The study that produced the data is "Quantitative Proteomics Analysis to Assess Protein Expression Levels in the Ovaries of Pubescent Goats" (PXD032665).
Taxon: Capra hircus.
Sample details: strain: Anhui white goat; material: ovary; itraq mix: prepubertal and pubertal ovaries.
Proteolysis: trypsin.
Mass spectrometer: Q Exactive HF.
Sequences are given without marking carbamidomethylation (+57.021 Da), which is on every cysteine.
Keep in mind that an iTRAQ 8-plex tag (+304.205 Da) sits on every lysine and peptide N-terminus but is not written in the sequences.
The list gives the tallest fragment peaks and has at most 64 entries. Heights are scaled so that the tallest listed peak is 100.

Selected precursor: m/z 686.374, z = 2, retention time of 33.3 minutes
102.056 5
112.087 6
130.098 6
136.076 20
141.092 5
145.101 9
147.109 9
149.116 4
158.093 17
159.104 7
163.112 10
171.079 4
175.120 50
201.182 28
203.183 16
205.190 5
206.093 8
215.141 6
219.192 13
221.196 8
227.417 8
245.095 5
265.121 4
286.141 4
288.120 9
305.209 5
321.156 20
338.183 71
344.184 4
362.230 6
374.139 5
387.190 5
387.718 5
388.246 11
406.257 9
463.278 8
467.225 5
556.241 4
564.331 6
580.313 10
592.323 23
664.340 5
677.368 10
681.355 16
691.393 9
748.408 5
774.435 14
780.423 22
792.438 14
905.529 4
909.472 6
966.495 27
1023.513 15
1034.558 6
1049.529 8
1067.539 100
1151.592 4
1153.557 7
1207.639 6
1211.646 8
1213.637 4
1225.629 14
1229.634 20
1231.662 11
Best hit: TGEVTLEYR
Certainty: 99%
Modifications: only the fixed ones
Calculated mass: 1370.7348 Da
Intensity explained: 50%
Bond coverage: 8 of 8
Measured neutral mass: 1370.733 Da
Marked peaks:
102.056 5 immonium E
112.087 6 immonium R-NH3
130.098 6 unassigned
136.076 20 immonium Y
141.092 5 unassigned
145.101 9 unassigned
147.109 9 unassigned
149.116 4 unassigned
158.093 17 y(1)-NH3
159.104 7 unassigned
163.112 10 unassigned
171.079 4 unassigned
175.120 50 y(1)
201.182 28 unassigned
203.183 16 unassigned
205.190 5 unassigned
206.093 8 unassigned
215.141 6 int TL
219.192 13 unassigned
221.196 8 unassigned
227.417 8 unassigned
245.095 5 unassigned
265.121 4 unassigned
286.141 4 int GEV
288.120 9 unassigned
305.209 5 unassigned
321.156 20 y(2)-NH3
338.183 71 y(2)
344.184 4 int TLE
362.230 6 unassigned
374.139 5 unassigned
387.190 5 int GEVT
387.718 5 unassigned
388.246 11 unassigned
406.257 9 b(1)
463.278 8 b(2)
467.225 5 y(3)
556.241 4 unassigned
564.331 6 a(3)
580.313 10 y(4)
592.323 23 b(3)
664.340 5 y(5)-NH3
677.368 10 precursor-H2O(2+)
681.355 16 y(5)
691.393 9 b(4)
748.408 5 unassigned
774.435 14 b(5)-H2O
780.423 22 y(6)
792.438 14 b(5)
905.529 4 b(6)
909.472 6 y(7)
966.495 27 y(8)
1023.513 15 unassigned
1034.558 6 b(7)
1049.529 8 unassigned
1067.539 100 unassigned
1151.592 4 unassigned
1153.557 7 unassigned
1207.639 6 unassigned
1211.646 8 unassigned
1213.637 4 unassigned
1225.629 14 unassigned
1229.634 20 unassigned
1231.662 11 unassigned